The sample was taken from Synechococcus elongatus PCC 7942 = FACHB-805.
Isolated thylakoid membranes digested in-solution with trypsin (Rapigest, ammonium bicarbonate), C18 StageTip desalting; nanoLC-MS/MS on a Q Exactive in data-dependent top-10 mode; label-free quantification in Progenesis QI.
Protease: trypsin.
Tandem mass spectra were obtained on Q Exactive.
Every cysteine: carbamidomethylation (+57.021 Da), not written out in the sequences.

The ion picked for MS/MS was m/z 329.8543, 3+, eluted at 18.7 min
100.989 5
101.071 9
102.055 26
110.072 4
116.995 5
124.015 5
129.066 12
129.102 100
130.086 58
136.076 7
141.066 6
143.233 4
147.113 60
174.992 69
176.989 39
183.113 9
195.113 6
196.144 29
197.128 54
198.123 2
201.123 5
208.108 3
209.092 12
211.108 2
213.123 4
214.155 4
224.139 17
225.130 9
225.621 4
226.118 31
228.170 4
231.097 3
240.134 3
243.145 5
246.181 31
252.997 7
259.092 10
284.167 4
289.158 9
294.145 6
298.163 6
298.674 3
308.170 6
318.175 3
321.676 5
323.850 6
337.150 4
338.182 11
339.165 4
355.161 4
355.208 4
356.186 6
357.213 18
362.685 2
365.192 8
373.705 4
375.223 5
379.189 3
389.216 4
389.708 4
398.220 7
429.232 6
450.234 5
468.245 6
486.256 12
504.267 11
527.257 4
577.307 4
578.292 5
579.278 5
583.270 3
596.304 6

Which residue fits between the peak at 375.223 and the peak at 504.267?
A gap of 129.044 fits glutamate (E), residue mass 129.043.

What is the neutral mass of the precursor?
Multiplying (m/z − 1.00728) by 3 gives a neutral mass of 986.541 Da.

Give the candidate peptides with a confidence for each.
QLNKEEVK [very strong, 99%]

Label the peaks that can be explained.
101.071: a1
102.055: immonium E
129.102: y1-H2O
130.086: y1-NH3
147.113: y1
214.155: a2
224.139: b2-H2O
228.170: y2-H2O
246.181: y2
298.163: b5-H2O++
308.170: y5-NH3++
323.850: p-H2O+++
338.182: b3-H2O
339.165: b3-NH3
357.213: y3-H2O
362.685: b6-H2O++
365.192: y6-NH3++
373.705: y6++
375.223: y3
486.256: y4-H2O
504.267: y4
596.304: b5-NH3

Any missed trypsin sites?
1 left uncut: after K4.

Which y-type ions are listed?
y1, y2, y3, y4 and y6.

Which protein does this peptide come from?
ATPase (Synpcc7942_0260, Q31RM7), residues 719 to 726 (other genes whose proteins hold it: 1).